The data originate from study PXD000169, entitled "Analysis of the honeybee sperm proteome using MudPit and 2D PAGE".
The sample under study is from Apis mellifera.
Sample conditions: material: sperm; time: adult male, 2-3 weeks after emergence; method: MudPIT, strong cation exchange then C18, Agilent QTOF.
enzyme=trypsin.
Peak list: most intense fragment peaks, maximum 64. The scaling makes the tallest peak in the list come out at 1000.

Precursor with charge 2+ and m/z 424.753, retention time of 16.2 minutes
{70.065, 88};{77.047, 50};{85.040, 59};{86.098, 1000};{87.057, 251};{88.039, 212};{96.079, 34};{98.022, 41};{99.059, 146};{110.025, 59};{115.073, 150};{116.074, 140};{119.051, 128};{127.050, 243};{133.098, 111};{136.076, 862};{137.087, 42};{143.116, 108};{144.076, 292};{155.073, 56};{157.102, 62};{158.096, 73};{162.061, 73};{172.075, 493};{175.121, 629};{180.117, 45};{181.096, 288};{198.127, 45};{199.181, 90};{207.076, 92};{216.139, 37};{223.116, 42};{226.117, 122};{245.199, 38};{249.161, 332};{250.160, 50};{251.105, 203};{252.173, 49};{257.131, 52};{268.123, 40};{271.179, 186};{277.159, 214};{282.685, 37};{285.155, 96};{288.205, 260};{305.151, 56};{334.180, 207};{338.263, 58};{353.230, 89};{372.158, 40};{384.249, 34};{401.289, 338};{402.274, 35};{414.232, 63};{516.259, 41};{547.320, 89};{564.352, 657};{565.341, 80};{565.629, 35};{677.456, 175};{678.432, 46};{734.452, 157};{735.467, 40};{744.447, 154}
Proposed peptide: NGLYLLR 0.99
Intensity explained: 64%
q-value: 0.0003
Observed mass: 847.491 Da
Residues the ladder does not order: none
Annotation: Imm-L/I (86.10) | a1 (87.06) | Imm-Y (136.08) | a2 (144.08) | y1-NH3 (158.10) | b2 (172.08) | y1 (175.12) | int. LY-CO (249.16) | int. LY-CO isotope (250.16) | b3-NH3 (268.12) | y2-NH3 (271.18) | int. LY (277.16) | y4²⁺ (282.69) | b3 (285.16) | y2 (288.21) | int. GLY (334.18) | y3-NH3 (384.25) | y3 (401.29) | y4-NH3 (547.32) | y4 (564.35) | y5 (677.46) | y6 (734.45) | y6 isotope (735.47)